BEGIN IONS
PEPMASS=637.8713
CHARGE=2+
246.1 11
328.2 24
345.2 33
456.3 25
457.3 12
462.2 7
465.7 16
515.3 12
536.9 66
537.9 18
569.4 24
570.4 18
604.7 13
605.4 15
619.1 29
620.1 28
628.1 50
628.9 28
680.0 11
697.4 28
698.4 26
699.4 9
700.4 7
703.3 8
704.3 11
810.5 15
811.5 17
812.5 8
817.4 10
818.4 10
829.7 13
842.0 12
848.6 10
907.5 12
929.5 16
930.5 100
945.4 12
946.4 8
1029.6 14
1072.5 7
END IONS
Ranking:
#1 NMVPQQALVIR[+6.0201] (tentative, 50%)
#2 other (tentative, 50%)
Labelled peaks: y8 930.5, b3 345.2, b3-NH3 328.2, y9 1029.6, y9++ 515.3, b2 246.1

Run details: The sample was taken from Homo sapiens. SILAC-labelled 293T cells transfected with tagged constructs; streptavidin affinity purification; pooled samples on SDS-PAGE, in-gel trypsin digestion; nanoLC C18 reversed phase, Orbitrap Velos Pro, data-dependent Top20 CID. Experimental condition: strain: 293T; material: cell lysate; extract: streptavidin affinity purification. The protease used was trypsin. Recorded on LTQ Orbitrap Velos. Fragment masses are of low resolution, good to about 0.5 m/z.